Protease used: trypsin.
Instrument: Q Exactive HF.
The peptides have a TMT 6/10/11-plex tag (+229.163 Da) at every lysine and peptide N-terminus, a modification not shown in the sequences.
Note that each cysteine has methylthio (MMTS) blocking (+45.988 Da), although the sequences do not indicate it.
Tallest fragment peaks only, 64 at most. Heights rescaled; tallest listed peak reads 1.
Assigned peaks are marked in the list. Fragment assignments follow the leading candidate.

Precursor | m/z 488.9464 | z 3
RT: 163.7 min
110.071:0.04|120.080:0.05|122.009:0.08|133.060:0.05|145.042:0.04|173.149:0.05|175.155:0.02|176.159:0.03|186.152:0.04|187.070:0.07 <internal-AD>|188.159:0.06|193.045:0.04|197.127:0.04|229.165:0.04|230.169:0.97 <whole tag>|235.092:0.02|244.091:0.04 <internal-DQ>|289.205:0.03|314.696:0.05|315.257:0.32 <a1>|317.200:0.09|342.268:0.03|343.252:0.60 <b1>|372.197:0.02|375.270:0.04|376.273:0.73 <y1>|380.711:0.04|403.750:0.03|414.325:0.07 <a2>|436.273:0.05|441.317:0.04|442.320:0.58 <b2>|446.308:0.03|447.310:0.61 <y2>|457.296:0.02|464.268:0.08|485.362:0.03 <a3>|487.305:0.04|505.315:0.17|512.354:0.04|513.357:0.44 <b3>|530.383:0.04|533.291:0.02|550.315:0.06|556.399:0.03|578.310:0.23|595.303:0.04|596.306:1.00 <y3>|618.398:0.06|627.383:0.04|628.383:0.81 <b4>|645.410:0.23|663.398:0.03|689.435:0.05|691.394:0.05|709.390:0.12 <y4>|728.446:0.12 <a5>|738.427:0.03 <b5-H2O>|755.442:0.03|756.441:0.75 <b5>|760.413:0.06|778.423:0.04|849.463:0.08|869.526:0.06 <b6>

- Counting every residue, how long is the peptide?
  Residues: 9.

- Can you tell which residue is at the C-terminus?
  That is lysine (K).

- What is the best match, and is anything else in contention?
  #1 IVADQLCAK (99%)

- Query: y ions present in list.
  y1, y2, y3 and y4.

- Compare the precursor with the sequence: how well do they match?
  Expected m/z 488.9488; deviation -4.9 ppm.

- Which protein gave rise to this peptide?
  IST1 homolog (Ist1, Q9CX00, Mus musculus), residues 119 to 127 (shared; other genes: 2).